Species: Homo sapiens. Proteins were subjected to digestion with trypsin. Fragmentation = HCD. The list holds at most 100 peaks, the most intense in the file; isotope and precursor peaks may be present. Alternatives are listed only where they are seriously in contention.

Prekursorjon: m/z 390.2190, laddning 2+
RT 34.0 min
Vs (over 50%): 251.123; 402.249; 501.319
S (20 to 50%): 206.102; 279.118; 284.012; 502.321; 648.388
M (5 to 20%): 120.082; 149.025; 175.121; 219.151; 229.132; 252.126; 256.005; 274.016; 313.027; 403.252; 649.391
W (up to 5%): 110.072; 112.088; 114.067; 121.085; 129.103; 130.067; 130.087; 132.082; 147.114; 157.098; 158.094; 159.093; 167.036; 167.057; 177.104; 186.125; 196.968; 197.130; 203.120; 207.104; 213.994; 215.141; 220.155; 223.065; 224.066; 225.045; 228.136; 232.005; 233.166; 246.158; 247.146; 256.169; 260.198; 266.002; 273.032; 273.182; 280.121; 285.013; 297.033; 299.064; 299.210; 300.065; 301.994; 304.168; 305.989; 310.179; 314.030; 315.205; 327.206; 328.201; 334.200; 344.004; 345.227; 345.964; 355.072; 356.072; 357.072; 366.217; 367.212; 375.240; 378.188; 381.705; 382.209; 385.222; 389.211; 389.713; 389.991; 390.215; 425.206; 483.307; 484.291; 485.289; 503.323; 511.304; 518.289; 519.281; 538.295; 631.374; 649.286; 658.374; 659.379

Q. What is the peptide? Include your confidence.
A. MFVGVAR
Probability correct: 99%

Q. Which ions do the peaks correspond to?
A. y5 501.319, a2 251.123, y4 402.249, y6 648.388, y5 isotope 502.321, b2 279.118, Imm-F 120.082, y6 isotope 649.391, y1 175.121, a2 isotope 252.126, y4 isotope 403.252, y2-NH3 229.132, internal FV-CO 219.151, y5-NH3 484.291, y4-NH3 385.222, y3 345.227, b2 isotope 280.121, y2 246.158, internal VG-CO 129.103, y1-NH3 158.094, p++ 390.215, internal VGV 256.169, internal VG 157.098, y3-NH3 328.201, internal FV 247.146, p-NH3++ 381.705, b3 378.188, internal VGVA 327.206, internal FVG 304.168, internal GVA 228.136, y5 2nd isotope 503.323, Imm-F isotope 121.085, Imm-R-NH3 112.088, p-NH3++ isotope 382.209, internal FV-CO isotope 220.155

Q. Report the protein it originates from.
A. Solute carrier organic anion transporter family member 6A1 (SLCO6A1, Q86UG4), residues 1 to 7.